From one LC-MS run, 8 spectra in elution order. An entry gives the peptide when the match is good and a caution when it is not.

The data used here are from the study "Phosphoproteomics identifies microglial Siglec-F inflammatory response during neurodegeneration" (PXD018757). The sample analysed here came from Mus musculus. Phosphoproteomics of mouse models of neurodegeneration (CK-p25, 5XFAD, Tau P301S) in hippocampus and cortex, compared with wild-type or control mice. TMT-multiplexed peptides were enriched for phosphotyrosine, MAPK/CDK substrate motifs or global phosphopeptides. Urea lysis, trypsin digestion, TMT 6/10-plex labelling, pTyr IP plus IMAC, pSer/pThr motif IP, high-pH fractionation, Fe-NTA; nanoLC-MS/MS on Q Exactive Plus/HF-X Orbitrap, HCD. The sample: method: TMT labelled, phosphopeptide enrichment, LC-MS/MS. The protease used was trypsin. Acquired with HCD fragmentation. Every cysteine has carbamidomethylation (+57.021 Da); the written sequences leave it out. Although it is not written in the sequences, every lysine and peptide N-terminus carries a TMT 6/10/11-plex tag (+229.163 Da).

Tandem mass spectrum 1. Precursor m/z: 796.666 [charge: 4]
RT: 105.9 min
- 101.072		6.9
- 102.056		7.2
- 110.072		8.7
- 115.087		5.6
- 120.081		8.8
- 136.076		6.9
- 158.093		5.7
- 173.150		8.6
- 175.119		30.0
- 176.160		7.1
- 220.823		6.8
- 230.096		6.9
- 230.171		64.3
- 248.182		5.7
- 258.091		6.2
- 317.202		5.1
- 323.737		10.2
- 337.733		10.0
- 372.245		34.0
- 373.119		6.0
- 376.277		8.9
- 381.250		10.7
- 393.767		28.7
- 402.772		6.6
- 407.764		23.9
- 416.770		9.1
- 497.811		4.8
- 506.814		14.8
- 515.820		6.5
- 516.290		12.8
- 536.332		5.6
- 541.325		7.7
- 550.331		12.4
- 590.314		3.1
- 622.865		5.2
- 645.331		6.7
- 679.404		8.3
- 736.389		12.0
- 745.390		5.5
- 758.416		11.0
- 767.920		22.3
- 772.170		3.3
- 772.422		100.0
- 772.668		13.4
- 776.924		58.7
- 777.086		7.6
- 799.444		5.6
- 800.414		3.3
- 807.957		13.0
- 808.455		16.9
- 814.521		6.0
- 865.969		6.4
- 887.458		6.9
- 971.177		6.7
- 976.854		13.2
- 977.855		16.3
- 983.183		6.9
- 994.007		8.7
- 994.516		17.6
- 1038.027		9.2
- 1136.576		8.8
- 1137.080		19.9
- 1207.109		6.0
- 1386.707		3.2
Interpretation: SKS[+79.9663]APTSPCDQELKELENNIR
ID confidence: medium, 75%
Could also be: SKSAPTS[+79.9663]PCDQELKELENNIR (very low, 20%)
Assigned peaks (first sequence): 101.072 is imm. Q; 102.056 is imm. E; 158.093 is y1-NH3; 175.119 is y1; 230.171 is intact tag; 317.202 is b1; 337.733 is b2(2+); 372.245 is b3-H3PO4(2+); 373.119 is int(PCD); 407.764 is b4-H3PO4(2+); 506.814 is b6-H3PO4(2+); 516.290 is y4; 550.331 is b7-H3PO4(2+); 590.314 is b7-H2O(2+); 622.865 is y8(2+); 645.331 is y5; 679.404 is y9(2+); 736.389 is b10-H3PO4(2+); 758.416 is y6; 772.170 is parent-H3PO4(4+); 799.444 is y11-NH3(2+); 800.414 is b11-H3PO4(2+); 807.957 is y11(2+); 808.455 is y11(2+) M+1; 814.521 is b4-H3PO4; 887.458 is y7; 994.007 is y14(2+); 994.516 is y14(2+) M+1; 1136.576 is y17(2+); 1137.080 is y17(2+) M+1

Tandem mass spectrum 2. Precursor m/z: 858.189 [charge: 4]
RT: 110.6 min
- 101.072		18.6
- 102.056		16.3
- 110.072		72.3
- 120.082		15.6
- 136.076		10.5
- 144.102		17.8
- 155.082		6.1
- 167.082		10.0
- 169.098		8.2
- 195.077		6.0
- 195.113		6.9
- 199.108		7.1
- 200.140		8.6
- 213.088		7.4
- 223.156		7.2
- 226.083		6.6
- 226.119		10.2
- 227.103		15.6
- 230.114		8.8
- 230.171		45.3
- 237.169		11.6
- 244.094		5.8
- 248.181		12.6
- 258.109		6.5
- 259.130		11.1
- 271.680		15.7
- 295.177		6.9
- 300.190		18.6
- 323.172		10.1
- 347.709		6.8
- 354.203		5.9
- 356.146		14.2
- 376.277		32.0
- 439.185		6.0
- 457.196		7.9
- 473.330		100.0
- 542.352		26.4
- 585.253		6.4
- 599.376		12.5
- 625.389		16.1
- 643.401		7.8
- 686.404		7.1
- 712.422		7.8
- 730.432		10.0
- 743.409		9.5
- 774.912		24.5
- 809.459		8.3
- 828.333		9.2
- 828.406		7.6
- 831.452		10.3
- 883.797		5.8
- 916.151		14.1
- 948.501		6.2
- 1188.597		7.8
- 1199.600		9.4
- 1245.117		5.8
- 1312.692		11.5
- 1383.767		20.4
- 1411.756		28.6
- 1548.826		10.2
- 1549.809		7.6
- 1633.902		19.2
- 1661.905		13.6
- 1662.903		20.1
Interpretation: GVRGLQGFVGSTCPHICT[+79.9663]IVNIHELAER
ID confidence: low, 55%
Could also be: none of these (low, 45%)
Assigned peaks: 110.072 is imm. H; 120.082 is imm. F; 271.680 is b3(2+); 300.190 is b4(2+); 542.352 is b3; 599.376 is b4; 774.912 is b13(2+); 948.501 is b16(2+); 1548.826 is b13; 1549.809 is y13-H3PO4

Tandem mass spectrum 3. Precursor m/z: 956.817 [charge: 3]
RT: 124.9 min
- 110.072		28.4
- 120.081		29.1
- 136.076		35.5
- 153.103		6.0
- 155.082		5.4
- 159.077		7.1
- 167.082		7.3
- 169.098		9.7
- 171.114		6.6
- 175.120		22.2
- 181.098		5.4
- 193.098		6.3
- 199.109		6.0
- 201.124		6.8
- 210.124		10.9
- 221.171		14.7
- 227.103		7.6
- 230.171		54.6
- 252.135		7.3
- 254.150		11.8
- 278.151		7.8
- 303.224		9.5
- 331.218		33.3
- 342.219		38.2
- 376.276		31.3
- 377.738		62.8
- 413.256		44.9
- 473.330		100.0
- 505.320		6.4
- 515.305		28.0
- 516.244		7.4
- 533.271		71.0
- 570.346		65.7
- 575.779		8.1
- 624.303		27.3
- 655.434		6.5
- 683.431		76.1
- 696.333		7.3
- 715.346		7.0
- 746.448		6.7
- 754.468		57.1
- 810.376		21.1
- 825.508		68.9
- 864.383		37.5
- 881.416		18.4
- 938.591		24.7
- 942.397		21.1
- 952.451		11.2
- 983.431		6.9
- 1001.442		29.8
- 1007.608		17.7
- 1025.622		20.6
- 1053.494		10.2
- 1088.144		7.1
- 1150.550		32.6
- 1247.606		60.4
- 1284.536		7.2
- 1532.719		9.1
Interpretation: TPAALAALSLTGSGT[+79.9663]PPTAANYPSSSR
ID confidence: low, 45%
Could also be: TPAALAALSLT[+79.9663]GSGTPPTAANYPSSSR (very low, 30%); TPAALAALSLTGS[+79.9663]GTPPTAANYPSSSR (very low, 20%)
Assigned peaks (first sequence): 136.076 is imm. Y; 159.077 is int(TG); 169.098 is int(PA); 171.114 is int(PT-CO); 175.120 is y1; 181.098 is int(PT-H2O); 199.109 is int(PT); 201.124 is int(LS); 230.171 is intact tag; 303.224 is a1; 331.218 is b1; 516.244 is y5-NH3; 533.271 is y5; 570.346 is b4; 575.779 is y11(2+); 624.303 is y12(2+); 655.434 is a5; 683.431 is b5; 696.333 is y6; 754.468 is b6; 810.376 is y7; 825.508 is b7; 864.383 is y8-NH3; 881.416 is y8; 938.591 is b8; 952.451 is y9; 1007.608 is b9-H2O; 1025.622 is b9; 1053.494 is y10; 1150.550 is y11; 1247.606 is y12

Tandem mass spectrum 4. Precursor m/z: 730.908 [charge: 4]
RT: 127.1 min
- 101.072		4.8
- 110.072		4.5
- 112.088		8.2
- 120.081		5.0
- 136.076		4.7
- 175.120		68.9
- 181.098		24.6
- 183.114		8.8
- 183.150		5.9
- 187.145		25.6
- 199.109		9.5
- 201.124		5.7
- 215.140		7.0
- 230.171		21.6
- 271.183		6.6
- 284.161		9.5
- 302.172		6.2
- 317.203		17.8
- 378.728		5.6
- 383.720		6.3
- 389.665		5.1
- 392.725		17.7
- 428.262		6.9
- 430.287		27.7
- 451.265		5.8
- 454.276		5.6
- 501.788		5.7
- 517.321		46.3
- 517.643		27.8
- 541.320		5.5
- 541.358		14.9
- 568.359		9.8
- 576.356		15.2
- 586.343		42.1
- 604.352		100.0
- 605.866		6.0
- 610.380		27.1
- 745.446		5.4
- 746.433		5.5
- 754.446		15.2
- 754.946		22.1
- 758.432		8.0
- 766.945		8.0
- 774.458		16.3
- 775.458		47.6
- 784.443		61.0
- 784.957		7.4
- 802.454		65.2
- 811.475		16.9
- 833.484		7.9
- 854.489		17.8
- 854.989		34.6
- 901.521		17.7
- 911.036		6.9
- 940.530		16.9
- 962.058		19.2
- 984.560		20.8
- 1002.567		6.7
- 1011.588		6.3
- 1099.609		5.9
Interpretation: SLSSPTVTLSAPLEGAKDS[+79.9663]PIRR
ID confidence: high, 99%
Assigned peaks: 112.088 is imm. R-NH3; 175.120 is y1; 181.098 is int(PT-H2O); 183.114 is int(LS-H2O); 187.145 is int(TL-CO); 199.109 is int(PT); 201.124 is int(LS); 215.140 is int(TL); 230.171 is intact tag; 271.183 is y4(2+); 284.161 is int(TVT-H2O); 302.172 is int(TVT); 317.203 is b1; 430.287 is b2; 517.321 is b3; 541.358 is y4; 576.356 is a4; 586.343 is b4-H2O; 604.352 is b4; 605.866 is y9-H3PO4(2+); 610.380 is y5-H3PO4; 774.458 is a6; 775.458 is y12-H3PO4(2+); 784.443 is b6-H2O; 802.454 is b6; 854.489 is y14-H3PO4(2+); 854.989 is y14-H3PO4(2+) M+1; 901.521 is b7; 911.036 is y15-H3PO4(2+); 984.560 is b8-H2O; 1002.567 is b8

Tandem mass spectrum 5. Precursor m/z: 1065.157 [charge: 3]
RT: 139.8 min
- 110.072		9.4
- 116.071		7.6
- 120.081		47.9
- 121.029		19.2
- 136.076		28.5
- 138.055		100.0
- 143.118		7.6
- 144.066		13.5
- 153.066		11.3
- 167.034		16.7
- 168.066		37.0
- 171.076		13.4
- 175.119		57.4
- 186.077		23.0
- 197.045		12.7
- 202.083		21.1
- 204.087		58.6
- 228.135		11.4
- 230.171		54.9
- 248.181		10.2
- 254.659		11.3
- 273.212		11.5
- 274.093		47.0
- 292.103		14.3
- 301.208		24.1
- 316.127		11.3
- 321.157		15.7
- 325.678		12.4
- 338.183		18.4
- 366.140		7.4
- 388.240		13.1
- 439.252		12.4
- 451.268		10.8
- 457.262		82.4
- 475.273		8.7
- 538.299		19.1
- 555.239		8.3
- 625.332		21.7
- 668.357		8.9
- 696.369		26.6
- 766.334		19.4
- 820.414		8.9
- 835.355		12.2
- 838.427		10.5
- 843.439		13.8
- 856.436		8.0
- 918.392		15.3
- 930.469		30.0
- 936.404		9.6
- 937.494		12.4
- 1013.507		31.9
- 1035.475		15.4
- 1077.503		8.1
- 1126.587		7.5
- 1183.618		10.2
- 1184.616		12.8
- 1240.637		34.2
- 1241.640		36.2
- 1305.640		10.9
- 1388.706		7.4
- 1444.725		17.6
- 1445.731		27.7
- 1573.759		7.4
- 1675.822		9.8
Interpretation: ASS[+79.9663]PNSTVSNNSTEGFGGIM[+15.9949]SFASSLYR
ID confidence: high, 98%
Assigned peaks: 120.081 is imm. F; 136.076 is imm. Y; 175.119 is y1; 228.135 is int(GGI); 230.171 is intact tag; 273.212 is a1; 301.208 is b1; 316.127 is int(SNN); 321.157 is y2-NH3; 338.183 is y2; 388.240 is b2; 451.268 is y3; 457.262 is b3-H3PO4; 538.299 is y4; 555.239 is b3; 625.332 is y5; 668.357 is b5-H3PO4; 696.369 is y6; 766.334 is b5; 835.355 is b6-H2O; 843.439 is y7; 856.436 is b7-H3PO4; 930.469 is y8; 936.404 is b7-H2O; 1013.507 is y9-CH4SO; 1035.475 is b8-H2O; 1077.503 is y9; 1126.587 is y10-CH4SO; 1183.618 is y11-CH4SO; 1184.616 is y11-CH4SO M+1; 1240.637 is y12-CH4SO; 1241.640 is y12-CH4SO M+1; 1444.725 is y14-CH4SO; 1445.731 is y14-CH4SO M+1; 1573.759 is y15-CH4SO

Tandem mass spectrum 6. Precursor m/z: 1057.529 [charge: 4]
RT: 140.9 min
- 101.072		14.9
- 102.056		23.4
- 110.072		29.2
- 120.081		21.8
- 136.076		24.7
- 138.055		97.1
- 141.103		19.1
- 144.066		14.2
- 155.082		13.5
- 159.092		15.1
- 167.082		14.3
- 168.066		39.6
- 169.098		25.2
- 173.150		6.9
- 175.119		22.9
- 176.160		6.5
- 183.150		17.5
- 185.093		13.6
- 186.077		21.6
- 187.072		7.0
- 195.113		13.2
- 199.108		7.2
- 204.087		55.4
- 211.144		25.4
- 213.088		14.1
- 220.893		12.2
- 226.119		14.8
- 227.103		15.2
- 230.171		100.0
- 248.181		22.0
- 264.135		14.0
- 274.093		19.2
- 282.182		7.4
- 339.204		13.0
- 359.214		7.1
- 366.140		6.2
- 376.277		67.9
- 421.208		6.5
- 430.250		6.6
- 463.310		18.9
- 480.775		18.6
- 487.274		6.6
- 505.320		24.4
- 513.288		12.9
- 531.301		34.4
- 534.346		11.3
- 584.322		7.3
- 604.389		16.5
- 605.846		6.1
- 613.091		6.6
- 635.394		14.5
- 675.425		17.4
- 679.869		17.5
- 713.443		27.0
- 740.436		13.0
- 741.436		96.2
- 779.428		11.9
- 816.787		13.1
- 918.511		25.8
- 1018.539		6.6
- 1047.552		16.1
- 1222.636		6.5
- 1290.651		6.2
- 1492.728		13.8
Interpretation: EATPLPPPENSSS[+79.9663]PSSLPALGPLWTTNEEGGEAVEK
ID confidence: low, 45%
Could also be: EATPLPPPENS[+79.9663]SSPSSLPALGPLWTTNEEGGEAVEK (very low, 15%); EATPLPPPENSS[+79.9663]SPSSLPALGPLWTTNEEGGEAVEK (very low, 10%); EATPLPPPENSSSPSS[+79.9663]LPALGPLWTTNEEGGEAVEK (very low, 10%); none of these (very low, 20%)
Assigned peaks (first sequence): 102.056 is imm. E; 159.092 is imm. W; 230.171 is intact tag; 282.182 is int(LPA); 339.204 is int(PALG); 359.214 is b1; 376.277 is y1; 421.208 is int(PPPE); 430.250 is b2; 505.320 is y2; 513.288 is b3-H2O; 531.301 is b3; 604.389 is y3; 675.425 is y4; 713.443 is a5; 741.436 is b5; 918.511 is y7; 1047.552 is y8; 1290.651 is y10; 1492.728 is y12

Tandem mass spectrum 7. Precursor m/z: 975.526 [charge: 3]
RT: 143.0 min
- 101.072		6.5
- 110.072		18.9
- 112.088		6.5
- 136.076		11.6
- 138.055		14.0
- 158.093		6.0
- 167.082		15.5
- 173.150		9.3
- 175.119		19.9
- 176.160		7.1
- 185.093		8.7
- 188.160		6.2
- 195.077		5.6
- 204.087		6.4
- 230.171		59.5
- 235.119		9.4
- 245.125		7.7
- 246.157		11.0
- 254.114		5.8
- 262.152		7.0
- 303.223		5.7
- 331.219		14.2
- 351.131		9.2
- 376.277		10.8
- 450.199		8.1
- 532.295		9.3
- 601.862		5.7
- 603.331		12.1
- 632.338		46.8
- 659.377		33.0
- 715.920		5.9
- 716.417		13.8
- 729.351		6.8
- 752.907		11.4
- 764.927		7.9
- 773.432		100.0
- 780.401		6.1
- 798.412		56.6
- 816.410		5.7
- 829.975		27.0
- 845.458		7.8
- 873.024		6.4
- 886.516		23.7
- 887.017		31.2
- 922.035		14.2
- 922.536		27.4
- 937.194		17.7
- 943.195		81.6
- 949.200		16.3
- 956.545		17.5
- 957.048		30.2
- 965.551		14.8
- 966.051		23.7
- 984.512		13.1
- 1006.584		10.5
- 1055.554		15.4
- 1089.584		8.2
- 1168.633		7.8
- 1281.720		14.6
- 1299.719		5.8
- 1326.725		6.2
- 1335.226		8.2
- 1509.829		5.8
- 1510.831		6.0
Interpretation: TSNALEKDLDLLASVPS[+79.9663]PSSVSR
ID confidence: high, 98%
Assigned peaks: 112.088 is imm. R-NH3; 158.093 is y1-NH3; 167.082 is int(PS-H2O); 175.119 is y1; 185.093 is int(PS); 230.171 is intact tag; 245.125 is y2-NH3; 262.152 is y2; 303.223 is a1; 331.219 is b1; 532.295 is b3; 601.862 is b7(2+); 603.331 is b4; 632.338 is y6; 659.377 is b8(2+); 715.920 is b9(2+); 716.417 is b5; 764.927 is b10-NH3(2+); 773.432 is b10(2+); 798.412 is y8-H3PO4; 829.975 is b11(2+); 845.458 is b6; 886.516 is b12(2+); 887.017 is b12(2+) M+1; 922.035 is b13(2+); 922.536 is b13(2+) M+1; 956.545 is b14-H2O(2+); 957.048 is b14-H2O(2+) M+1; 965.551 is b14(2+); 966.051 is b14(2+) M+1; 984.512 is y10-H3PO4; 1055.554 is y11-H3PO4; 1168.633 is y12-H3PO4; 1281.720 is y13-H3PO4; 1326.725 is b22-H3PO4(2+); 1509.829 is y15-H3PO4; 1510.831 is y15-H3PO4 M+1

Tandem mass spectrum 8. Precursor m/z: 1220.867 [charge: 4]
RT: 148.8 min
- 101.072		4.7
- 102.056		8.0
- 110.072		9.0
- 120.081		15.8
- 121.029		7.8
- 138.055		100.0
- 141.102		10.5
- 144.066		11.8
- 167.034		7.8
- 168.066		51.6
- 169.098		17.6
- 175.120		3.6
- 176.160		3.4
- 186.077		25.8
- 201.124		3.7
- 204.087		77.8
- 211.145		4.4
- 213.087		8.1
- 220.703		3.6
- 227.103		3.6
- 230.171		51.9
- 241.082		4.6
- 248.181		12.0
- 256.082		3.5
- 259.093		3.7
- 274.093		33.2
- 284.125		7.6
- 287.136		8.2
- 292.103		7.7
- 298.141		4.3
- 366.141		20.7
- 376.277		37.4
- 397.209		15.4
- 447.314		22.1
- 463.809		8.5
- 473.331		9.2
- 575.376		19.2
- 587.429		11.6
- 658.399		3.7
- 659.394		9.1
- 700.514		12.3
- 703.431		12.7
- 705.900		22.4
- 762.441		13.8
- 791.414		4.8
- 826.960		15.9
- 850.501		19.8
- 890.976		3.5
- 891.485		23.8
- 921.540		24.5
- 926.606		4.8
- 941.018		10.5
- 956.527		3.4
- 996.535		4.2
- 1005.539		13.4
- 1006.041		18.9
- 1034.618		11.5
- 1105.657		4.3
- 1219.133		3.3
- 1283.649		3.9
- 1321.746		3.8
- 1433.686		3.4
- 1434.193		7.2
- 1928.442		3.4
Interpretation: KLPEPEEEIEEVEVS[+79.9663]EEEGEDPALDSLSQAIAFQQAK
ID confidence: low, 45%
Could also be: KLPEPEEEIEEVEVSEEEGEDPALDSLS[+79.9663]QAIAFQQAK (very low, 30%); KLPEPEEEIEEVEVSEEEGEDPALDS[+79.9663]LSQAIAFQQAK (very low, 25%)
Assigned peaks (first sequence): 101.072 is imm. Q; 102.056 is imm. E; 120.081 is imm. F; 230.171 is intact tag; 284.125 is int(DPA); 287.136 is int(SQA); 376.277 is y1; 397.209 is int(DPAL); 447.314 is y2; 463.809 is b4(2+); 575.376 is y3; 587.429 is b1; 700.514 is b2; 703.431 is y4; 705.900 is b8(2+); 762.441 is b9(2+); 826.960 is b10(2+); 850.501 is y5; 891.485 is b11(2+); 921.540 is y6; 926.606 is b4; 941.018 is b12(2+); 996.535 is b13-H2O(2+); 1005.539 is b13(2+); 1006.041 is b13(2+) M+1; 1034.618 is y7; 1105.657 is y8; 1433.686 is b21-H3PO4(2+); 1434.193 is b21-H3PO4(2+) M+1